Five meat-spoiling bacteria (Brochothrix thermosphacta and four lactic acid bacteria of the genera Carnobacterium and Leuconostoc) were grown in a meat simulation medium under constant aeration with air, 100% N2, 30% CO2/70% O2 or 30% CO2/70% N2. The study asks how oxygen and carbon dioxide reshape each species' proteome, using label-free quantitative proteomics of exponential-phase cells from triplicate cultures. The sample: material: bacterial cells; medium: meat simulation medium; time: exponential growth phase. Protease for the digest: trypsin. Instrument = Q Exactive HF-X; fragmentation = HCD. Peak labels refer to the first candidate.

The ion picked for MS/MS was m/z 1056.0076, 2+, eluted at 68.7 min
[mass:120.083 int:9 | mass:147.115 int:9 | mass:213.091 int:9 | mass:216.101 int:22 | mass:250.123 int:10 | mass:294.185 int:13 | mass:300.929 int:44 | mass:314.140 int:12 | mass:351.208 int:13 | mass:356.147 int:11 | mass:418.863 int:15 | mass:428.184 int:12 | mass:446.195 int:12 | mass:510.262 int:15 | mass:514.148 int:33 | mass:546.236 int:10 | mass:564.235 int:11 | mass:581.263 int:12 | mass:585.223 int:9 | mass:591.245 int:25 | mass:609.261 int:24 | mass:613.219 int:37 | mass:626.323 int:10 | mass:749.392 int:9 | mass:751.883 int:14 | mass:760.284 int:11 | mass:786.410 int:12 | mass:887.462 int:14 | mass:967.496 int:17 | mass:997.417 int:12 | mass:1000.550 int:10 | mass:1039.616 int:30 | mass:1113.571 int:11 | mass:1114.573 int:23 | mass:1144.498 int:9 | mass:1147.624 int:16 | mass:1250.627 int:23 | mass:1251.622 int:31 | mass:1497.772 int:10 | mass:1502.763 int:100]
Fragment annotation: {"y1 +K": 147.115, "y2 +F": 294.185, "y4 +SE": 510.262, "y6 +YL": 786.410, "y7 +T": 887.462, "y8 +L": 1000.550, "y9 +F": 1147.624, "y12 +PEE": 1502.763, "y12 2+": 751.883, "b4": 446.195, "b5 +Y": 609.261, "b2-H2O": 213.091, "b3-H2O": 314.140, "b4-H2O": 428.184, "b5-H2O": 591.245, "a5": 581.263, "internal TN": 216.101, "internal PEE": 356.147, "imm. F": 120.083}
ID: ETTNYPEEFLTYLSEFK
Estimated probability: 0.99
Close rivals: none
Mass error: +10.6 ppm
Intensity explained: 48%
Protein: Nicotinate phosphoribosyltransferase (CNY62_01005, A0A1D2LI65)
Organism: Brochothrix thermosphacta
Measured neutral mass: 2110.001 Da